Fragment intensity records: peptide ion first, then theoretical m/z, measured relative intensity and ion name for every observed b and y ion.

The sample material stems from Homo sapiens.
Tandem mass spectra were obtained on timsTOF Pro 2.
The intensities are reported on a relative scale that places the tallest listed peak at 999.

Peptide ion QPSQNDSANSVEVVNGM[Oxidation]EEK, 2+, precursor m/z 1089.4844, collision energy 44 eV
[
552.233	633 = y4
609.255	866 = y5
723.298	999 = y6
822.366	413 = y7
828.348	486 = b8
1050.477	433 = y9
1508.690	166 = y14
]

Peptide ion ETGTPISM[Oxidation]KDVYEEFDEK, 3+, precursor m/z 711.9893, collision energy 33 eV
[
276.155	891 = y2
391.182	760 = y3
651.298	829 = y10++
667.293	443 = y5
796.336	590 = y6
873.401	721 = y14++
952.435	999 = y16++
959.399	840 = y7
1175.561	596 = b11
]

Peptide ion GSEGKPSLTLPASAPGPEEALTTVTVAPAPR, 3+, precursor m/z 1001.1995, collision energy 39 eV
[
440.262	658 = y4
459.220	582 = b5
511.299	999 = y5
556.273	257 = b6
610.367	501 = y6
648.843	830 = b14++
711.415	480 = y7
756.389	699 = b8
776.422	771 = y15++
810.483	894 = y8
838.928	560 = b18++
853.460	902 = y17++
888.978	670 = y18++
911.531	847 = y9
932.494	560 = y19++
938.968	569 = b20++
970.520	253 = b10
995.510	898 = b21++
1012.579	649 = y10
1016.539	708 = y21++
1046.034	552 = b22++
1096.558	97 = b23++
1125.663	560 = y11
1138.610	400 = b12
1196.700	438 = y12
1281.668	573 = b27++
1296.679	181 = b14
]

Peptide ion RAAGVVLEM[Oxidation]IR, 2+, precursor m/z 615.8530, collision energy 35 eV
[
288.203	368 = y2
299.183	494 = b3
356.204	725 = b4
435.238	341 = y3
455.272	999 = b5
554.341	498 = b6
564.281	427 = y4
667.425	372 = b7
796.468	501 = b8
943.503	180 = b9
]

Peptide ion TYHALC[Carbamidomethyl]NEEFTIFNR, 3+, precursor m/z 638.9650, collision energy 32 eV
[
289.162	332 = y2
399.219	299 = y6++
402.177	252 = b3
436.230	671 = y3
473.214	201 = b4
495.211	398 = b8++
549.314	654 = y4
559.732	337 = b9++
586.298	472 = b5
650.362	999 = y5
683.790	184 = b11++
746.329	415 = b6
797.430	229 = y6
860.372	78 = b7
926.473	231 = y7
989.415	91 = b8
1055.516	167 = y8
1118.457	214 = b9
1265.526	294 = b10
1366.573	318 = b11
]

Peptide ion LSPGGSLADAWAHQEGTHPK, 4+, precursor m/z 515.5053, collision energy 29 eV
[
502.749	873 = y9++
631.307	782 = y11++
683.372	513 = b8
688.821	999 = y12++
796.395	282 = y7
933.454	573 = y8
1004.491	387 = y9
]

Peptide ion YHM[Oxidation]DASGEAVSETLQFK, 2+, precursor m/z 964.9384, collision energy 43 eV
[
448.165	419 = b3
535.324	899 = y4
634.229	382 = b5
721.261	570 = b6
778.282	999 = b7
852.446	816 = y7
978.362	669 = b9
1208.616	539 = y11
1295.648	345 = y12
]